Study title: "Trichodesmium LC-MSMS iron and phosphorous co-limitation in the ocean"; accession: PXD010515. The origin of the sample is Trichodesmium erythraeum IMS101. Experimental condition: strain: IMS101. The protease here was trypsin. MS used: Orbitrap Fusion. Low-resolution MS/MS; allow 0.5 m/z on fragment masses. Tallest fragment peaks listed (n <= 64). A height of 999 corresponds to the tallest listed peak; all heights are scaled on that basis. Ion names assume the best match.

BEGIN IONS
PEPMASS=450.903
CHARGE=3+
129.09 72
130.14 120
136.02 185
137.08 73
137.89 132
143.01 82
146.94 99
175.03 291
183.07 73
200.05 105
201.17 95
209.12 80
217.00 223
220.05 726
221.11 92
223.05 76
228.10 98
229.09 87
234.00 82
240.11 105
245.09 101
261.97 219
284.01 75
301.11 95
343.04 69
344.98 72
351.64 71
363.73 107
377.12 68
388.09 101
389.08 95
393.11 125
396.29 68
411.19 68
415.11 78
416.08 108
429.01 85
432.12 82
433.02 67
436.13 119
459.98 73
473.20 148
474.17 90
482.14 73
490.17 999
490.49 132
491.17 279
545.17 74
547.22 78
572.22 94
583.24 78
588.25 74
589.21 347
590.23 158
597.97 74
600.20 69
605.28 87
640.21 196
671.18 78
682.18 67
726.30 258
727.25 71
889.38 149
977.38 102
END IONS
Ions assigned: y(1) 175.03, y(3) 393.11, y(4) 490.17, y(5) 589.21, y(6) 726.30, y(6) 2+ 363.73, y(7) 889.38, y(9) 2+ 545.17, b(2) 261.97, y(2)-H2O 228.10, y(4)-NH3 473.20, y(5)-NH3 572.22, a(2) 234.00, Imm-Y 136.02, y(5) isotope 590.23, y(6) isotope 727.25
Peptide: FNLSYHVPFAR (secure, 99%)
Mods: none
Formula: C65H91N17O15
Theoretical neutral mass: 1349.6881 Da
Matched intensity: 39%
Cleavages seen: 7 of 10
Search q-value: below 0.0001
Protein: Glycosyl transferase, group 1 (Tery_2168, Q113C3)
Location: 298-308
Precursor neutral mass: 1349.687 Da